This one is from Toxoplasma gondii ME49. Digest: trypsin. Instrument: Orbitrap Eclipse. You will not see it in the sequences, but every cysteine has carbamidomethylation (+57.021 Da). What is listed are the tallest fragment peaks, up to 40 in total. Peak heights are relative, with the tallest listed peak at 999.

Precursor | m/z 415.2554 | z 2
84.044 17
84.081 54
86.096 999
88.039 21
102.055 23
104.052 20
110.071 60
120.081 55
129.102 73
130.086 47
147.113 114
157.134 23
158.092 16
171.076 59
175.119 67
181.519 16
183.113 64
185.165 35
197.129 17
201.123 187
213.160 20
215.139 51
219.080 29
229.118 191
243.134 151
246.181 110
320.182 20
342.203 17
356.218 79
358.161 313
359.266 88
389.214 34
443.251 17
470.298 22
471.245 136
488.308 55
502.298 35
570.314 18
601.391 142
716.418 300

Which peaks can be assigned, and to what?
{"147.113": "y1+ +K", "246.181": "y2+ +V", "359.266": "y3+ +L", "488.308": "y4+ +E", "601.391": "y5+ +L", "716.418": "y6+ +D", "229.118": "b2+ +ID", "342.203": "b3+ +L", "471.245": "b4+ +E", "129.102": "y1-H2O+", "130.086": "y1-NH3+", "470.298": "y4-H2O+", "201.123": "a2+", "443.251": "a4+", "185.165": "internal LV-CO", "213.160": "internal LV", "215.139": "internal LE-CO", "243.134": "internal LE", "356.218": "internal LEL", "358.161": "internal DLE", "84.044": "immonium E-H2O", "84.081": "immonium K-NH3", "86.096": "immonium L/I", "88.039": "immonium D", "102.055": "immonium E"}

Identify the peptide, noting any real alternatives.
IDLELVK (prob. 99%)

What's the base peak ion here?
Ion: immonium L/I. m/z: 86.096. Corresponds to the immonium ion of leucine or isoleucine.

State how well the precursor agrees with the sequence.
The deviation from the calculated m/z of 415.2551 is +0.7 ppm.

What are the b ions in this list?
b2, b3 and b4.